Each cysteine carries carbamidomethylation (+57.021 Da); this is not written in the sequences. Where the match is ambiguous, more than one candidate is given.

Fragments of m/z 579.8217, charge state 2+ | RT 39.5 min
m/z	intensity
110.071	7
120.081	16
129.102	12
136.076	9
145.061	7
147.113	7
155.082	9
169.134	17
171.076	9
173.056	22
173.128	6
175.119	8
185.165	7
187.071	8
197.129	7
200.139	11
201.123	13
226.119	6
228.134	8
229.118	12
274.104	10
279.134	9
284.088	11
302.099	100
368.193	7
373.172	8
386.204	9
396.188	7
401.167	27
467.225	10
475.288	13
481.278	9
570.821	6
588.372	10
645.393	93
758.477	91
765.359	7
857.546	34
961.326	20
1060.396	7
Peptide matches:
1. DGEVIGINTLK | almost certain
Modifications: none; Mass error: -0.3 ppm; Backbone bonds with an ion: 7 of 10; Neutral mass: 1157.629 Da; Termini: one end was not made by the enzyme; Order not shown by the fragments: D1-G2, N8-L10
What each peak is: 129.102 [y1-H2O], 145.061 [a2], 147.113 [y1], 173.056 [b2], 187.071 [internal GE], 200.139 [internal IN-CO], 201.123 [internal EV-CO], 228.134 [internal IN], 229.118 [internal EV], 274.104 [a3], 284.088 [b3-H2O], 302.099 [b3], 373.172 [a4], 386.204 [internal GINT], 401.167 [b4], 475.288 [y4], 570.821 [precursor-H2O^2], 588.372 [y5], 645.393 [y6], 758.477 [y7], 857.546 [y8]

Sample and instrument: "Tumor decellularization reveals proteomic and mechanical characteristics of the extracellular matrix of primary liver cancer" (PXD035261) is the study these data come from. Source organism: Homo sapiens. The digest was prepared with trypsin. Spectra were recorded on Orbitrap Fusion Lumos using HCD fragmentation.